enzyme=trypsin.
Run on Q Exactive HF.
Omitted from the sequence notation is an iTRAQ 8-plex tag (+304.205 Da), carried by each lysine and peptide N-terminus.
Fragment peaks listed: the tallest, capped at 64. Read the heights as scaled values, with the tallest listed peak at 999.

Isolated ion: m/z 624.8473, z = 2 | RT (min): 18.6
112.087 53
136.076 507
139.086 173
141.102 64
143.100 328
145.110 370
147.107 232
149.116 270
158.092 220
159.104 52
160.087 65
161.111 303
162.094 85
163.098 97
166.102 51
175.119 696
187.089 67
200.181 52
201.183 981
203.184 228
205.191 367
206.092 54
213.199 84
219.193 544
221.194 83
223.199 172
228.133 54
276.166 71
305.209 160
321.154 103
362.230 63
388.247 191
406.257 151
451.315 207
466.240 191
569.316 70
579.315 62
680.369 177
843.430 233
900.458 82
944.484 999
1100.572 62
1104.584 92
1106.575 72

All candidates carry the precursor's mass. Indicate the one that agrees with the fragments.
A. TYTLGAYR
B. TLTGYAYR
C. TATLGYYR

TYTLGAYR (A). Count of matched b and y ions: 7 for A, 3 for B and 3 for C.

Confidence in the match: 99%
Peak labels:
ion	m/z
y1	175.12
Y immonium	136.08
y7	843.43
y1-NH3	158.09
y4	466.24
y6	680.37
tag ion	305.21
b1	406.26
y2-NH3	321.15
b2	569.32
y5	579.32
R-NH3 immonium	112.09